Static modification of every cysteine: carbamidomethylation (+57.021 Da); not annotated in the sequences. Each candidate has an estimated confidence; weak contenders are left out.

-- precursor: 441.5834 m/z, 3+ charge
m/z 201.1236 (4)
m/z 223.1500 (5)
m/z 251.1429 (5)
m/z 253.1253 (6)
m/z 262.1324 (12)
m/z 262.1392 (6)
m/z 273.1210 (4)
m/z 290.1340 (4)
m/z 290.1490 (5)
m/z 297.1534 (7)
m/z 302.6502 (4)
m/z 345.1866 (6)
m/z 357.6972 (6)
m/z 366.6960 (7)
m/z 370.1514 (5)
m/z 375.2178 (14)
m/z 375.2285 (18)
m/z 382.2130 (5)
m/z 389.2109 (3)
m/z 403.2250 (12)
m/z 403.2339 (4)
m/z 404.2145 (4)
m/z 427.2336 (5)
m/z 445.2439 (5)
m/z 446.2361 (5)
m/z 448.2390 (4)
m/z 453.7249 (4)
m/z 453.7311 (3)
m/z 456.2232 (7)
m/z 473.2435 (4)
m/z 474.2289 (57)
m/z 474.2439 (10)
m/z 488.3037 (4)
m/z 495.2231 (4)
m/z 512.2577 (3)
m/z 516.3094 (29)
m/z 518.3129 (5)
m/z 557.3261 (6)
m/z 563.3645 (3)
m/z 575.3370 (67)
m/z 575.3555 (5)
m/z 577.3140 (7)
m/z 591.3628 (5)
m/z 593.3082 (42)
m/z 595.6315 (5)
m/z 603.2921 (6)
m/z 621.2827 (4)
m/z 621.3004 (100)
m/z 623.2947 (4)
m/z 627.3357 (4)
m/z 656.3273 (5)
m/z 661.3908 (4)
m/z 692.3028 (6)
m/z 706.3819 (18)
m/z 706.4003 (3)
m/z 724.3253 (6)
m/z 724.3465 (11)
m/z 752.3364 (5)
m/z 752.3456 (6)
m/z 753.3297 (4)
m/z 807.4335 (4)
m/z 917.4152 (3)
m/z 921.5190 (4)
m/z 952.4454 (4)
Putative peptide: IHLLNSELIDR - good, 90%
PTMs: none
Theoretical neutral mass: 1321.7354 Da
Precursor mass error: -5.3 ppm
Bond coverage: 4 of 10
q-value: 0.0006
Measured neutral mass: 1321.728 Da
Order not fixed by the main ion series: I1-N5, S6-E7, D10-R11
Marked peaks: {"y2": 290.1490, "y3": 403.2339, "y4": 516.3094, "y6^2+": 366.6960, "b5": 591.3628, "b7": 807.4335, "b7^2+": 404.2145, "y2-NH3": 273.1210, "y5-H2O": 627.3357, "y6-H2O^2+": 357.6972, "a5": 563.3645}

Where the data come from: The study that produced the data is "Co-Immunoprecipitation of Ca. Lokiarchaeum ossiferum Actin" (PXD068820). Derived from Candidatus Lokiarchaeum ossiferum. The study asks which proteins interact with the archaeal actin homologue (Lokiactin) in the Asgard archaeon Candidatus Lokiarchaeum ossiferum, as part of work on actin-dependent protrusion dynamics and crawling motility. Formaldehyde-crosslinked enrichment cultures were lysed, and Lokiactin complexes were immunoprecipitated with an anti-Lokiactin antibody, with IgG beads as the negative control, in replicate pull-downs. Digested with trypsin. Analysis was carried out on timsTOF HT.